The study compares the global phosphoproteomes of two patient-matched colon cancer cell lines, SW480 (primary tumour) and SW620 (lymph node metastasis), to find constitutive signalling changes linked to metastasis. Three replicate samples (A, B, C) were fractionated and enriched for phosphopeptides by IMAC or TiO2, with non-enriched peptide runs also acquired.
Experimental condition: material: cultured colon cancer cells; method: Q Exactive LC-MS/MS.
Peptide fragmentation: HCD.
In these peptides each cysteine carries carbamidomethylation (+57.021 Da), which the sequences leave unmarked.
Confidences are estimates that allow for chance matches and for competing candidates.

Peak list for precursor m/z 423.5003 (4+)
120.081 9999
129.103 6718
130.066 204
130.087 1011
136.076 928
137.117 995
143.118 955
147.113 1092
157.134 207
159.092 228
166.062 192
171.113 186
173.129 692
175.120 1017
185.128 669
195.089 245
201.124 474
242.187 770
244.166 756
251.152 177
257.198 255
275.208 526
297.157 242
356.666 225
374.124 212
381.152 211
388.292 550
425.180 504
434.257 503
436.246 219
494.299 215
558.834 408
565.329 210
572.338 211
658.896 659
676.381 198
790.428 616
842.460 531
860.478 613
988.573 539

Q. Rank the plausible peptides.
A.
#1 FGGLSIKKDEEVLKK, probability 99%

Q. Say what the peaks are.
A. Imm-F = 120.08, y1-H2O = 129.10, y1-NH3 = 130.09, internal GL-CO = 143.12, y1 = 147.11, internal GL = 171.11, internal LS-CO = 173.13, internal LS = 201.12, internal IK = 242.19, y2-H2O = 257.20, y2 = 275.21, y3 = 388.29, y9(2+) = 558.83, y11(2+) = 658.90, y7-H2O = 842.46, y7 = 860.48, y8 = 988.57

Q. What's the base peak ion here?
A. The peak at m/z 120.081 is assigned to Imm-F, which represents the immonium ion of phenylalanine.

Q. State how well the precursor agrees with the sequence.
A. The computed m/z is 423.4989; the error is therefore +3.3 ppm.

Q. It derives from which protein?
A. ATP-dependent RNA helicase DDX39A (DDX39A, O00148), residues 148 to 162; the same sequence is also encoded elsewhere (other genes: 1).

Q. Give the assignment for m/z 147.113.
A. The ion y1 gives the peak at m/z 147.113; it corresponds to the last residue (K), charge 1+.